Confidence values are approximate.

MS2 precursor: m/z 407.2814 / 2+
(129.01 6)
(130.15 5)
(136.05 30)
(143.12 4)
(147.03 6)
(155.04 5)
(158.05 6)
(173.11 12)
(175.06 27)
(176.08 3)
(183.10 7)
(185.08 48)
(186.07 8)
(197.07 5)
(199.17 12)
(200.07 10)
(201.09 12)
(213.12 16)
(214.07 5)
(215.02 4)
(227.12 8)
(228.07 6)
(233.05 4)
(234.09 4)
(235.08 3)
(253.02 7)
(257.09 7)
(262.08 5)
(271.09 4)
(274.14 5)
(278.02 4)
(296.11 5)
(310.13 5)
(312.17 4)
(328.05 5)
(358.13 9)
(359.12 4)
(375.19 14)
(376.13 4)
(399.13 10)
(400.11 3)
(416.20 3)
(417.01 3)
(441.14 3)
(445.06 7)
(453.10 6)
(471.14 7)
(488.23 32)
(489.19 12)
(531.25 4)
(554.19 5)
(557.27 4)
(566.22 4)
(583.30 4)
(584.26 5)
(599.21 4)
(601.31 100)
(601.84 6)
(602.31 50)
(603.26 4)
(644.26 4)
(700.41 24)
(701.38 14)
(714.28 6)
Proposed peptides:
* IVILTVR (prob. 99%)
Modified residues: none
Formula: C38H72N10O9
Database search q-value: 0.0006
Protein match: Zinc metalloprotease (Tery_3268, Q10ZE4)
Position in protein: 241-247
Species: Trichodesmium erythraeum
Ions assigned: y1 at 175.06; y2 at 274.14; y3 at 375.19; y4 at 488.23; y5 at 601.31; y6 at 700.41; b2 at 213.12; y1-NH3 at 158.05; y2-NH3 at 257.09; y3-NH3 at 358.13; y5-H2O at 583.30; a2 at 185.08; y3 13C at 376.13; y4 13C at 489.19; y6 13C at 701.38

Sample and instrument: Source organism: Trichodesmium erythraeum IMS101. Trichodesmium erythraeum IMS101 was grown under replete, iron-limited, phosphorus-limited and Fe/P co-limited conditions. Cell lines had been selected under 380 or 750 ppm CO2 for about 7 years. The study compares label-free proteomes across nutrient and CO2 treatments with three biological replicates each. Recorded for this sample: strain: IMS101. Digestion enzyme: trypsin. Instrument for these spectra: Orbitrap Fusion. Fragments were measured at unit resolution, so match them within 0.5 m/z.